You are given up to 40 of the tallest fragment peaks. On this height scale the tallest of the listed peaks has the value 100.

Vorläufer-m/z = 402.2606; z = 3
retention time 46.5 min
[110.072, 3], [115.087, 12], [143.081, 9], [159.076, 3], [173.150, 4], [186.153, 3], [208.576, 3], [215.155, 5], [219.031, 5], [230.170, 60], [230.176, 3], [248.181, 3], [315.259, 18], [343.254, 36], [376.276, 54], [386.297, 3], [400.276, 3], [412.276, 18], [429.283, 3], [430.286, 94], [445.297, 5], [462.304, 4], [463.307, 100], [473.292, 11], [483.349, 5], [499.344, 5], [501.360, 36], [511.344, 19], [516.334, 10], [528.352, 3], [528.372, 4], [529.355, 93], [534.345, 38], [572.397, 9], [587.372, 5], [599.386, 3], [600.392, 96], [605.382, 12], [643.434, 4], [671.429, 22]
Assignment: [TMT6plex]-ISVAAASK[TMT6plex] (firm)
Modifications: a TMT 6/10/11-plex tag on the N-terminus and a TMT 6/10/11-plex tag on K8; Chemical formula: C48[13C]8H99N11[15N]2O15; Precursor error: +0.6 ppm; Protein: Proteasome subunit beta type-5 (PSMB5, P28074); Residues the ladder does not order: none
Interpreted peaks:
[110.072, 3] ?, [115.087, 12] int. AA-CO, [143.081, 9] int. AA, [159.076, 3] int. AS, [173.150, 4] ?, [186.153, 3] ?, [208.576, 3] ?, [215.155, 5] ?, [219.031, 5] ?, [230.170, 60] tag ion, [230.176, 3] ?, [248.181, 3] ?, [315.259, 18] a1, [343.254, 36] b1, [376.276, 54] y1, [386.297, 3] ?, [400.276, 3] ?, [412.276, 18] b2-H2O, [429.283, 3] ?, [430.286, 94] b2, [445.297, 5] y2-H2O, [462.304, 4] ?, [463.307, 100] y2, [473.292, 11] ?, [483.349, 5] ?, [499.344, 5] ?, [501.360, 36] a3, [511.344, 19] b3-H2O, [516.334, 10] y3-H2O, [528.352, 3] ?, [528.372, 4] ?, [529.355, 93] b3, [534.345, 38] y3, [572.397, 9] a4, [587.372, 5] y4-H2O, [599.386, 3] ?, [600.392, 96] b4, [605.382, 12] y4, [643.434, 4] a5, [671.429, 22] b5

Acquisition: In terms of species, the sample is from Homo sapiens. Sample conditions: run type: fraction series; material: cells; fraction: 6. The protein sample was treated with trypsin for digestion. Spectra were recorded on Q Exactive HF using HCD fragmentation.